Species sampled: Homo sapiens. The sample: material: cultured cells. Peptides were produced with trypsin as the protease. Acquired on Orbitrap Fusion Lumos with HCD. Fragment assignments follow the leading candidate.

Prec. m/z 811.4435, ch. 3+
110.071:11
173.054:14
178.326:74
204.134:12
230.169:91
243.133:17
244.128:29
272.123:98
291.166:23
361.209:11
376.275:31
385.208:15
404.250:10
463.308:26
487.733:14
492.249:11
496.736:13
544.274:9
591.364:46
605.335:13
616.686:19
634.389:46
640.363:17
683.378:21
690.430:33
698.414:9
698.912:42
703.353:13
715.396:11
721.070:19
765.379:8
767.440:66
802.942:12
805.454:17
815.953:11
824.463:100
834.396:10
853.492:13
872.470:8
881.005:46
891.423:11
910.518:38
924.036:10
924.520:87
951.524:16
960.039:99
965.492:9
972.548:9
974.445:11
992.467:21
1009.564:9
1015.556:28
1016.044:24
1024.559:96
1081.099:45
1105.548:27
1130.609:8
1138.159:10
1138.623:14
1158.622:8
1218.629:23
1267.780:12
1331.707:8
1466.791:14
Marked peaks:
| m/z | ion |
|---|---|
| 376.275 | y1 |
| 463.308 | y2 |
| 591.364 | y3 |
| 690.430 | y4 |
| 853.492 | y5 |
| 910.518 | y6 |
| 1267.780 | y7 |
| 634.389 | y7^2 |
| 698.912 | y8^2 |
| 767.440 | y9^2 |
| 824.463 | y10^2 |
| 881.005 | y11^2 |
| 924.520 | y12^2 |
| 960.039 | y13^2 |
| 1024.559 | y14^2 |
| 1081.099 | y15^2 |
| 721.070 | y15^3 |
| 173.054 | b2 |
| 272.123 | b3 |
| 385.208 | b4 |
| 815.953 | y10-17^2 |
| 951.524 | y13-17^2 |
| 1015.556 | y14-18^2 |
| 1016.044 | y14-17^2 |
| 244.128 | a3 |
| 243.133 | internal IE |
| 110.071 | H immonium |
| 230.169 | whole tag |
Putative IDs:
* DGVIEASINHEK(tmt)GYVQSK(tmt) [0.99]
Modifications: a TMT 6/10/11-plex tag on K12 and a TMT 6/10/11-plex tag on K18
Monoisotopic mass: 2431.3113 Da
Intensity explained: 69%
Protein: 26S proteasome non-ATPase regulatory subunit 3 (PSMD3, O43242)
Taxon: Homo sapiens
Observed mass: 2431.309 Da